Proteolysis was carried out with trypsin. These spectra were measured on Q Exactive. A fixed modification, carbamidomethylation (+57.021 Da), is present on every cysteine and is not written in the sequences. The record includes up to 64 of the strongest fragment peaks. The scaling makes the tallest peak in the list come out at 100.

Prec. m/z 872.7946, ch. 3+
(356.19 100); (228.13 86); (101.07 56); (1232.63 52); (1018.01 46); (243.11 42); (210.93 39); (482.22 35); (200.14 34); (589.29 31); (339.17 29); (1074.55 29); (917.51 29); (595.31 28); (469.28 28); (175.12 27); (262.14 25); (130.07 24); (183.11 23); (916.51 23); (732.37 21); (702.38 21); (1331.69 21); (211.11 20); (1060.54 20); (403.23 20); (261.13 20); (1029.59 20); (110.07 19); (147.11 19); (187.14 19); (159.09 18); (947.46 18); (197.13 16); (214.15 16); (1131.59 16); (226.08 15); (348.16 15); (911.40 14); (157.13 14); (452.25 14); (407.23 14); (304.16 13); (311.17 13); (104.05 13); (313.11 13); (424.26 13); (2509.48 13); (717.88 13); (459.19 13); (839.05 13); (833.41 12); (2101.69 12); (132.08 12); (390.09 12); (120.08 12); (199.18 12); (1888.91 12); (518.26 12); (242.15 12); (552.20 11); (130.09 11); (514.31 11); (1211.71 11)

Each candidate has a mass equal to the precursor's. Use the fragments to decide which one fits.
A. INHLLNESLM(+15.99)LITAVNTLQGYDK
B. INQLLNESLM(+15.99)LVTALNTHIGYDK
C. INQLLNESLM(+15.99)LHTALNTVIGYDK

Option B. Number of matched b and y ions: 4 for A, 16 for B and 10 for C.

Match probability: 0.99
Fragment annotation: 147.11 = y1, 262.14 = y2, 482.22 = y4, 595.31 = y5, 732.37 = y6, 833.41 = y7, 947.46 = y8, 1060.54 = y9, 1131.59 = y10, 1232.63 = y11, 1331.69 = y12, 1018.01 = y18++, 1074.55 = y19++, 228.13 = b2, 356.19 = b3, 469.28 = b4, 130.09 = y1-NH3, 211.11 = b2-NH3, 339.17 = b3-NH3, 452.25 = b4-NH3, 200.14 = a2, 214.15 = internal-QL-CO, 242.15 = internal-QL, 243.11 = internal-NQ, 261.13 = internal-LM(+15.99), 348.16 = internal-SLM(+15.99), 101.07 = imm. Q, 104.05 = imm. M, 110.07 = imm. H